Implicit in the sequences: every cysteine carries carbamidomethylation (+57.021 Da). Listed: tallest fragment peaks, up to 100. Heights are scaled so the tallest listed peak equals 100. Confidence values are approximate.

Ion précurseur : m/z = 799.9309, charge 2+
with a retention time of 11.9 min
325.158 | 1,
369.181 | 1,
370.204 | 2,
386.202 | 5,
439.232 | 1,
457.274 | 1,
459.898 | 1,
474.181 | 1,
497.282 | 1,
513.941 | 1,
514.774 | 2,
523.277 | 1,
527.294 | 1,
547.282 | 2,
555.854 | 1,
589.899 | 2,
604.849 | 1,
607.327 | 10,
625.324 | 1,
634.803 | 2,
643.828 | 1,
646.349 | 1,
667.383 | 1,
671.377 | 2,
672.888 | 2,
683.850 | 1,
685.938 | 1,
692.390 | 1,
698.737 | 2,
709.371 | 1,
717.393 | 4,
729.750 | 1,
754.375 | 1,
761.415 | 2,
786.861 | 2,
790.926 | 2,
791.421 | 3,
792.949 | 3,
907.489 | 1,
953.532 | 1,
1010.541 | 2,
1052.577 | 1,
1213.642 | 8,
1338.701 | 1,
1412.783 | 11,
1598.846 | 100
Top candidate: ADAKPAAEKAVQSAGGK [near certain]
Modifications: none
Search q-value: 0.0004
Taxon: Caulobacter vibrioides
Cleavage: one end was not made by the enzyme
Order taken from the database: A1-D2, P5-A6, Q12-A14, G15-K17
Marked peaks:
y6 547.282
y7 646.349
y8 717.393
y11++ 523.277
y13 1213.642
y13++ 607.327
y14++ 671.377
y15 1412.783
b4 386.202
b7 625.324
b8 754.375
b11 1052.577
b14 1338.701
y11-NH3++ 514.774
b4-NH3 369.181
prec-H2O++ 790.926
prec-NH3++ 791.421
prec 1598.846

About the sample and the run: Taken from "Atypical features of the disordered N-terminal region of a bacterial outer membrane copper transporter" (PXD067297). The sample analysed here came from Caulobacter vibrioides NA1000. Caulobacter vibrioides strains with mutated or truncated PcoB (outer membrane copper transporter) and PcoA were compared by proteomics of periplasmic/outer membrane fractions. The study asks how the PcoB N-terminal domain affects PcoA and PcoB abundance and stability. Sample details: strain: NA1000; medium: PYE. Peptides were produced with trypsin as the protease. Instrument used: timsTOF Pro.